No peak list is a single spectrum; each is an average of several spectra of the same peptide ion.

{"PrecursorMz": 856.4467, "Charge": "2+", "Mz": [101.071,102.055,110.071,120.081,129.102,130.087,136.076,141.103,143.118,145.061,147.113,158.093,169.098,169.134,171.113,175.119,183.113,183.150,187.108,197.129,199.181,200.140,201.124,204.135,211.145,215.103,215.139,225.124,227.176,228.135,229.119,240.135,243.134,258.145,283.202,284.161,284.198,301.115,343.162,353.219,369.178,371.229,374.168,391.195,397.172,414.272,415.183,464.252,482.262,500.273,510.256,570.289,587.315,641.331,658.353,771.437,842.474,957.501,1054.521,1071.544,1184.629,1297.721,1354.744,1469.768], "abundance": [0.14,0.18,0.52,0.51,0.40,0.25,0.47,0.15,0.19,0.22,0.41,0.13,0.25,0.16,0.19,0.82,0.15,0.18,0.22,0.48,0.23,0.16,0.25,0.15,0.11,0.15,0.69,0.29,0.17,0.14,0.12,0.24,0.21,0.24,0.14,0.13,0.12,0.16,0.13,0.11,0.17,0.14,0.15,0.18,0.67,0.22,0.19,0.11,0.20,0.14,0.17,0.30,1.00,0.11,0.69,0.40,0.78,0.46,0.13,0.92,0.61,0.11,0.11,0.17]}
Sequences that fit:
1. ELN[Deamidated]GLLNDALAPVSER	secure, 99%
Chemical formula: C73H122N20O27 | Monoisotopic mass: 1710.8788 Da | Protein: Acetylornithine deacetylase (argE, P23908) | Protein's organism: Escherichia coli
Fragment ions: 587.315 -> y5+; 1071.544 -> y10+; 175.119 -> y1+; 842.474 -> y8+; 215.139 -> a2+; 658.353 -> y6+; 397.172 -> b4-H2O+; 1184.629 -> y11+; 197.129 -> int PV; 957.501 -> y9+; 771.437 -> y7+; 570.289 -> y5-NH3+; 225.124 -> b2-H2O+; 169.098 -> int AP; 201.124 -> int LN[Deamidated]-CO; 199.181 -> int LL-CO; 187.108 -> int VS; 243.134 -> b2+; 171.113 -> int GL; 415.183 -> b4+; 143.118 -> int GL-CO; 391.195 -> y3+; 102.055 -> a1+; 227.176 -> int LL; 510.256 -> b5-H2O+; 1469.768 -> y14+; 169.134 -> int PV-CO; 200.140 -> int LN-CO; 301.115 -> int NDA; 374.168 -> y3-NH3+; 141.103 -> int AP-CO; 228.135 -> int LN; 343.162 -> int LND; 158.093 -> y1-NH3+; 284.161 -> int PVS; 229.119 -> int LN[Deamidated]; 284.198 -> int GLL; 1297.721 -> y12+; 1354.744 -> y13+; 353.219 -> int ALAP

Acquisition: The biological source of the sample is Escherichia coli. The fragmentation method was HCD.